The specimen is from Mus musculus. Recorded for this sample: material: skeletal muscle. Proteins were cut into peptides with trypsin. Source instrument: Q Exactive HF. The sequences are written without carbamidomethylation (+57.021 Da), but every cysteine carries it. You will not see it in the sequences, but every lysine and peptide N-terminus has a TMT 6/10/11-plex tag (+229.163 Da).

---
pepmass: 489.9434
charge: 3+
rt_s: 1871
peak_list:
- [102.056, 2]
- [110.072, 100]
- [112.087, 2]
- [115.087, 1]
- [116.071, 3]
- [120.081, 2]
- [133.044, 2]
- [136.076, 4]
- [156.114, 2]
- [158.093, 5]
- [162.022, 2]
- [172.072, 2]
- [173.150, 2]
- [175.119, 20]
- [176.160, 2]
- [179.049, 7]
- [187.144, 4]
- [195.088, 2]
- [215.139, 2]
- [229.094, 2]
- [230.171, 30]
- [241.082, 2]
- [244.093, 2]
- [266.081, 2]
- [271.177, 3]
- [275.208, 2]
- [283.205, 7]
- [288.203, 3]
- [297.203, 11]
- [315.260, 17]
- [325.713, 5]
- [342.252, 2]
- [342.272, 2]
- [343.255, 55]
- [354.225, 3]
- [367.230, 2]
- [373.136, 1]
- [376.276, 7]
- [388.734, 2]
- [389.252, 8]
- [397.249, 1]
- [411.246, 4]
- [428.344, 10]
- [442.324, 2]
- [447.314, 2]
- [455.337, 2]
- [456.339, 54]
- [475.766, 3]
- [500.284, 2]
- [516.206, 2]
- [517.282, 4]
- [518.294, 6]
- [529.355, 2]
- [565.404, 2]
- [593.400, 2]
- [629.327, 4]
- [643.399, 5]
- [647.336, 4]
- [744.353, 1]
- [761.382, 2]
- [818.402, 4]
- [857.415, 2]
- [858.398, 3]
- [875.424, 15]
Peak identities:
y1 +R	175.119
y2 +L	288.203
y3 +T	389.252
y4 +E	518.294
y5 +E	647.336
y6 +N	761.382
y7 +G	818.402
y8 +G	875.424
b1 +L	343.255
b2 +I	456.339
b3 +H	593.400
b3++	297.203
b4++ +G	325.713
b5++ +G	354.225
b6++ +N	411.246
b7++ +E	475.766
y1-NH3	158.093
y2-NH3	271.177
y4-H2O	500.284
y5-H2O	629.327
y6-NH3	744.353
y8-H2O	857.415
y8-NH3	858.398
a1	315.260
a2	428.344
a3	565.404
int(GN)	172.072
int(TL-CO)	187.144
int(HG)	195.088
int(TL)	215.139
int(GGN)	229.094
int(NE)	244.093
int(NEE)	373.136
imm. E	102.056
imm. H	110.072
imm. R-NH3	112.087
intact tag	230.171
Likeliest peptide: LIHGGNEETLR [99%]
Modified residues: only the fixed ones
Elemental formula: C60[13C]4H107N18[15N]O20
Explained intensity: 84%
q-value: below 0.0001
Protein match: Carnitine O-palmitoyltransferase 2, mitochondrial (Cpt2, P52825)
Protein positions: 306-316
Taxon: Mus musculus